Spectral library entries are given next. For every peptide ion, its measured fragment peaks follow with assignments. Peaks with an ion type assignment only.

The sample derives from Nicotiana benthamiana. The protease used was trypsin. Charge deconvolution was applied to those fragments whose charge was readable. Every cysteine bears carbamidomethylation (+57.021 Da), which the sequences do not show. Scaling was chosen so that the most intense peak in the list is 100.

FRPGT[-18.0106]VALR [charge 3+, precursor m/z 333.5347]
112.087, 1.4 <Imm-R-NH3>
120.081, 41.6 <Imm-F>
141.066, 1.0 <int GT[-18.0106]>
155.082, 1.6 <int PG>
157.133, 4.8 <int AL-CO>
158.092, 5.4 <y1-NH3>
175.119, 42.2 <y1>
180.123, 1.2 <y3^2>
185.128, 2.8 <int AL>
238.119, 1.6 <int PGT[-18.0106]>
271.176, 4.1 <y5^2>
287.150, 27.1 <b2-NH3>
288.203, 36.6 <y2>
304.177, 14.5 <b2>
342.214, 3.3 <y3-NH3>
359.240, 83.9 <y3>
458.251, 9.0 <b4>
458.307, 4.1 <y4>
513.294, 1.9 <a5>
541.288, 17.3 <b5>
598.367, 3.0 <y6>
612.361, 100.0 <a6>
640.357, 8.3 <b6>
695.419, 2.5 <y7>
711.390, 1.3 <b7>
851.520, 7.7 <y8>
Confidence in the match: 90%